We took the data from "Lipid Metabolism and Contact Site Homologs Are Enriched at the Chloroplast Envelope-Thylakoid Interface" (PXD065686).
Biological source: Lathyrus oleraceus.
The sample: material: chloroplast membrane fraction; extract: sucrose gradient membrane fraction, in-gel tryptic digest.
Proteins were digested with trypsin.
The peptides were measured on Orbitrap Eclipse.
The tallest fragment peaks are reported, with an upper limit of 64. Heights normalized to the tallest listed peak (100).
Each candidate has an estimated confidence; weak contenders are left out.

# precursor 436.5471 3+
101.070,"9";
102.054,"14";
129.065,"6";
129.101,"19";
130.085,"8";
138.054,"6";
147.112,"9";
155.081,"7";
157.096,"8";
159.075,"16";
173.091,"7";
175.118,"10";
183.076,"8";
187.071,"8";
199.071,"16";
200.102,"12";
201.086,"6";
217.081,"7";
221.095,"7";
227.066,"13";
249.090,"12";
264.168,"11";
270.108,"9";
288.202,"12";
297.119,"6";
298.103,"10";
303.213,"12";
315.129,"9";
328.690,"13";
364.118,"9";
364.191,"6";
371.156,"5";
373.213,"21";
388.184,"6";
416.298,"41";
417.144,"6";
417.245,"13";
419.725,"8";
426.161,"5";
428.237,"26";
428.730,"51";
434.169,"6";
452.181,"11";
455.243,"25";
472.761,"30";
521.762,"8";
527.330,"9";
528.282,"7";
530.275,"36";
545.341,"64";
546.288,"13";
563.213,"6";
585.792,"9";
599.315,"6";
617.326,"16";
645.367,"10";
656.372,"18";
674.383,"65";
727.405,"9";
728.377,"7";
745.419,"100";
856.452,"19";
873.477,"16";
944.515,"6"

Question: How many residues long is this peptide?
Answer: A total of 11 residues.

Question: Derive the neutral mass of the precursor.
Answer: 1306.619 Da, obtained as 3 × (m/z − 1.00728).

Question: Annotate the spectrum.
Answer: immonium Q = 101.070, immonium E = 102.054, y1-H2O = 129.101, y1-NH3 = 130.085, y1 = 147.112, internal DA-CO = 159.075, internal AE-CO = 173.091, internal AE-H2O = 183.076, internal DA = 187.071, internal TD-H2O = 199.071, internal AQ = 200.102, internal AE = 201.086, internal TD = 217.081, a2 = 221.095, b2 = 249.090, y4-H2O^2+ = 264.168, y2 = 303.213, internal DAQ = 315.129, y5-H2O^2+ = 328.690, b3 = 364.118, b4-CH4SO = 371.156, y6^2+ = 373.213, y3 = 416.298, b4-H2O = 417.144, y7-H2O^2+ = 428.237, y7-NH3^2+ = 428.730, y8^2+ = 472.761, y9-NH3^2+ = 521.762, y4-H2O = 527.330, y9^2+ = 530.275, y4 = 545.341, b5 = 563.213, y5-H2O = 656.372, y5 = 674.383, y6-H2O = 727.405, y6 = 745.419, y7-NH3 = 856.452, y7 = 873.477, y8 = 944.515

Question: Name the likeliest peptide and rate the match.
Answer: {"M(ox)TDAQAEELRK": 0.99}

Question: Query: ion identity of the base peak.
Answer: m/z 745.419: y6, the last 6 residues (AEELRK), charge 1+.

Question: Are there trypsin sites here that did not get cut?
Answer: 1 (after R10).